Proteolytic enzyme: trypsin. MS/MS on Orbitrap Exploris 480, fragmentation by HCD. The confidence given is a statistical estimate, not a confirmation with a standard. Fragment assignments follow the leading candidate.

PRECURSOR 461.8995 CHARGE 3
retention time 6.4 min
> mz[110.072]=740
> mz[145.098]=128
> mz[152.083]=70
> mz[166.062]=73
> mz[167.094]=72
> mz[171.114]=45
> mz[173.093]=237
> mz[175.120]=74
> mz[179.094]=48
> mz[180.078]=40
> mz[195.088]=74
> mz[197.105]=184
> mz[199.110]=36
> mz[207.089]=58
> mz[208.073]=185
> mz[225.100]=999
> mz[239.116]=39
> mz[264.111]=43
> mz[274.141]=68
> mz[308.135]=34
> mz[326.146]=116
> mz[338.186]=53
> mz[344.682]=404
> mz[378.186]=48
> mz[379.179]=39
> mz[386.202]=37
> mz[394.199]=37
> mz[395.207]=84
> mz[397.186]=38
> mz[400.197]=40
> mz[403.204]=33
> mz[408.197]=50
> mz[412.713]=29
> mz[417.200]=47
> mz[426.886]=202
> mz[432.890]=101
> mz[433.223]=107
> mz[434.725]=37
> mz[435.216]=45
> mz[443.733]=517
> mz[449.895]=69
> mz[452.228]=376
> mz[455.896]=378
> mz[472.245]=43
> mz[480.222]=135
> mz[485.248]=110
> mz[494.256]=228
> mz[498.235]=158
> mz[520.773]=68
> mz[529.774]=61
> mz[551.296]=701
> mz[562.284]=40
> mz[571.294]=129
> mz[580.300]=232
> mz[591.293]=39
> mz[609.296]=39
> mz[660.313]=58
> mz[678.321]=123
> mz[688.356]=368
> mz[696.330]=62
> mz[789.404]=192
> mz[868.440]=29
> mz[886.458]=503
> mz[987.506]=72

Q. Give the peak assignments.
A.
175.120 → y1 +R
338.186 → y2 +Y
452.228 → y3 +N
551.296 → y4 +V
688.356 → y5 +H
344.682 → y5^2+
789.404 → y6 +T
395.207 → y6^2+
886.458 → y7 +P
443.733 → y7^2+
987.506 → y8 +T
494.256 → y8^2+
529.774 → y9^2+ +A
580.300 → y10^2+ +T
432.890 → y11^3+ +H
225.100 → b2 +SH
326.146 → b3 +T
397.186 → b4 +A
498.235 → b5 +T
696.330 → b7 +PT
417.200 → b8^2+ +H
386.202 → y6-H2O^2+
868.440 → y7-H2O
434.725 → y7-H2O^2+
435.216 → y7-NH3^2+
485.248 → y8-H2O^2+
520.773 → y9-H2O^2+
571.294 → y10-H2O^2+
207.089 → b2-H2O
308.135 → b3-H2O
480.222 → b5-H2O
678.321 → b7-H2O
408.197 → b8-H2O^2+
197.105 → a2
455.896 → prec-H2O^3+
145.098 → int TA-CO
171.114 → int TP-CO
173.093 → int TA
199.110 → int TP
239.116 → int HT
274.141 → int TAT
110.072 → imm H
433.223 → y11^3+ isotope

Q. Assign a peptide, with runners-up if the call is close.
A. SHTATPTHVNYR - firm